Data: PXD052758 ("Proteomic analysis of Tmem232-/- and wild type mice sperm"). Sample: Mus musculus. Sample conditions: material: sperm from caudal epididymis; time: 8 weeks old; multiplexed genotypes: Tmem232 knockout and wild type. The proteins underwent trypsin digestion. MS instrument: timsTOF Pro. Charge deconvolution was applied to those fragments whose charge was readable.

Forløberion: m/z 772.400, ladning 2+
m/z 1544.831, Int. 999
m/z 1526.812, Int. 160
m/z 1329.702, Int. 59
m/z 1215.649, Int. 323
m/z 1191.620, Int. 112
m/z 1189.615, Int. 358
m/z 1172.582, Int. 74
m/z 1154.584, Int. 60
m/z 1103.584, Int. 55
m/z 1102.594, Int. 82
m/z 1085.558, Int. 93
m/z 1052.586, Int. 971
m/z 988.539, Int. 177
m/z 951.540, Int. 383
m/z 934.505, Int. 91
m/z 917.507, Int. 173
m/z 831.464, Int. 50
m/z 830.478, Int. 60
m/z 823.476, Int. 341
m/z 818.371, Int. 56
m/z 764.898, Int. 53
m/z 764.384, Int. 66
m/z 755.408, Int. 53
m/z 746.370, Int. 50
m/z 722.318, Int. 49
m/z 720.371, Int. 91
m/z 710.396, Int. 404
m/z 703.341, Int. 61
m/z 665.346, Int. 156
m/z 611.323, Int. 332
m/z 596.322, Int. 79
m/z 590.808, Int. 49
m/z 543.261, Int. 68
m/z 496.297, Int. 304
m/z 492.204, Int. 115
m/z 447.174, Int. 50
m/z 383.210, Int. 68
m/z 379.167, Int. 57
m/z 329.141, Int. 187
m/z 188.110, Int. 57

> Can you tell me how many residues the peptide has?
Length: 13 residues.

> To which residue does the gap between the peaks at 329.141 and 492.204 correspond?
Peak-to-peak difference 163.063; matches tyrosine (Y), residue mass 163.063.

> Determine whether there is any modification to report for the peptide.
No reportable modification.

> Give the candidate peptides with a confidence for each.
DVNYTQLVDLHAR [99%]

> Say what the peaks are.
329.141 (b3+); 383.210 (y3+); 492.204 (b4+); 496.297 (y4+); 611.323 (y5+); 665.346 (y11++); 710.396 (y6+); 823.476 (y7+); 934.505 (y8-NH3+); 951.540 (y8+); 1052.586 (y9+); 1215.649 (y10+); 1329.702 (y11+)

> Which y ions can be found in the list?
y3, y4, y5, y6, y7, y8, y9, y10 and y11.